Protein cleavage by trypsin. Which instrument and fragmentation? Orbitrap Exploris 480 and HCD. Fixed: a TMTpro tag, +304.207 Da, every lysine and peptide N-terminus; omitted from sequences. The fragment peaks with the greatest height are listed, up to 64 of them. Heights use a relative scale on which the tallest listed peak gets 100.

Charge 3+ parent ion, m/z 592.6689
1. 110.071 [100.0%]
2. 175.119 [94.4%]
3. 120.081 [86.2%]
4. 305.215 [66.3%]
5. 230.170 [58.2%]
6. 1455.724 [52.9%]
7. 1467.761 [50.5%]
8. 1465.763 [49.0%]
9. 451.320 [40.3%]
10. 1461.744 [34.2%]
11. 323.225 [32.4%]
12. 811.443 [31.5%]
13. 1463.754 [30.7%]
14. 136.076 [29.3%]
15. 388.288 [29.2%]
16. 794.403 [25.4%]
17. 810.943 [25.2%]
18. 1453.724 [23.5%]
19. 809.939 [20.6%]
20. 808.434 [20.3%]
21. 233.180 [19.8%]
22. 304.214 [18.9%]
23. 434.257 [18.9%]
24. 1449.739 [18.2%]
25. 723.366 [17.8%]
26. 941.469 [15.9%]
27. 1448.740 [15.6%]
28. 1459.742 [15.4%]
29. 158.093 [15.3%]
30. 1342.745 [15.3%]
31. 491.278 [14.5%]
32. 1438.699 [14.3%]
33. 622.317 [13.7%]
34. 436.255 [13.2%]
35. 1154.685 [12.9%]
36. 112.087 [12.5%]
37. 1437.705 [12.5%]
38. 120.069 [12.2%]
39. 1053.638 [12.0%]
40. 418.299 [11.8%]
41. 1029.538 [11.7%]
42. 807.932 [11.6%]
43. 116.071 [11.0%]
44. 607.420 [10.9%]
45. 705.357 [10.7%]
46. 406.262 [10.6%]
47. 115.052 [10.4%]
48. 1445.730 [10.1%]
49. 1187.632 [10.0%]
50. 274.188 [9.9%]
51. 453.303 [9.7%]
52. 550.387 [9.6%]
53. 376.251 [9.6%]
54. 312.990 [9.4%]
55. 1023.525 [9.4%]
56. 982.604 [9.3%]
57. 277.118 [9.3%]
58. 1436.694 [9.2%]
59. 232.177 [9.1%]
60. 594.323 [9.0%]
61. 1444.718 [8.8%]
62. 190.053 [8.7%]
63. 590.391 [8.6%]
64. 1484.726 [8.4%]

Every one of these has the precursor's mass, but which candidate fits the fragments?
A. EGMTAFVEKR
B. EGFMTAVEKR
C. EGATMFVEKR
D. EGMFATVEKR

EGMTAFVEKR, candidate A. The matched b and y ions number 13 for A, 7 for B, 9 for C and 9 for D.

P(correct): 0.99
Labelled peaks: 175.119: y1 | 607.420: y2 | 304.214: y2 2+ | 982.604: y5 | 1053.638: y6 | 1154.685: y7 | 1342.745: y9 | 434.257: b1 | 491.278: b2 | 622.317: b3 | 723.366: b4 | 794.403: b5 | 941.469: b6 | 158.093: y1-NH3 | 590.391: y2-NH3 | 705.357: b4-H2O | 406.262: a1 | 594.323: a3 | 112.087: immonium R-NH3 | 120.081: immonium F | 305.215: whole tag